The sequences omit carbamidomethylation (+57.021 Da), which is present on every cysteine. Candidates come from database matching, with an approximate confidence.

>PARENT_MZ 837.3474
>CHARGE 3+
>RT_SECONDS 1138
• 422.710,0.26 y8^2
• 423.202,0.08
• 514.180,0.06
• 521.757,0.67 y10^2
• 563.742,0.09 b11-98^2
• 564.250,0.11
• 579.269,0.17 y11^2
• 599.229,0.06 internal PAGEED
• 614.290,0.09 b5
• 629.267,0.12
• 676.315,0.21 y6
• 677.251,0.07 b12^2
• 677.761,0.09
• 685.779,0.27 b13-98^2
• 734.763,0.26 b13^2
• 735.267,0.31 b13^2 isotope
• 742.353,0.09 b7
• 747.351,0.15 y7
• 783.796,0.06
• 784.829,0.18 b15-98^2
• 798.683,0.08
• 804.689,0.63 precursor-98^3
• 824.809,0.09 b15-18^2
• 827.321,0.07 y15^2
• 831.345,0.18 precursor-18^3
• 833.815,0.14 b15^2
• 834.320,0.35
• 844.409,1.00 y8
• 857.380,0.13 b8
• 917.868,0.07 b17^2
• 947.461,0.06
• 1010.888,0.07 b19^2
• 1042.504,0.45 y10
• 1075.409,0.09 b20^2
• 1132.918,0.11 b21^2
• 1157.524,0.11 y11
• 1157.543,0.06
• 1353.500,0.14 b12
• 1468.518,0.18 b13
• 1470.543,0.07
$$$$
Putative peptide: ARQEEGADAS[Phospho]EEDPTPAGEEDVK [0.99]
Matched intensity: 85% | Bond coverage: 11 of 22 | From protein: Glutamate-rich protein 1 (ERICH1, Q86X53) | Location: 245-267 | Residues whose order the peaks leave open: A1-E5, G6-A7, A9-E12, P14-T15, G18-E19, V22-K23

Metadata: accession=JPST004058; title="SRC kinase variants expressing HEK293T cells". The analysed material came from Homo sapiens. Sample details: strain: HEK293T; material: cell lysate; extract: TiO2 phosphopeptide enrichment. Protein digestion was performed with trypsin.